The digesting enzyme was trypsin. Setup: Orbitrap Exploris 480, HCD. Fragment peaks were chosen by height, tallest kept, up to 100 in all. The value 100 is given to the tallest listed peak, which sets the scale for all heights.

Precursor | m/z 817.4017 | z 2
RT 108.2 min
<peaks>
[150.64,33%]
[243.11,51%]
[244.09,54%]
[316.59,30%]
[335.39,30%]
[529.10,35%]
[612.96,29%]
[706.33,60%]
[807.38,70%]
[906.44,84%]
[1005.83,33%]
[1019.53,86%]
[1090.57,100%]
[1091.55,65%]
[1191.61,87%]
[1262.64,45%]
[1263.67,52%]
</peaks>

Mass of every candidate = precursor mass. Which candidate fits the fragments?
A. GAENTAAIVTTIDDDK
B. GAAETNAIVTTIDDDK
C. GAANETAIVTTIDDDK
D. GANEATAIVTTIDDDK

GANEATAIVTTIDDDK, listed as D. Match counts for b and y ions: 6 for A, 5 for B, 6 for C and 8 for D.

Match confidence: very strong
Annotated peaks: 243.11 = b3 | 244.09 = NE internal | 706.33 = y6 | 807.38 = y7 | 906.44 = y8 | 1019.53 = y9 | 1090.57 = y10 | 1191.61 = y11 | 1262.64 = y12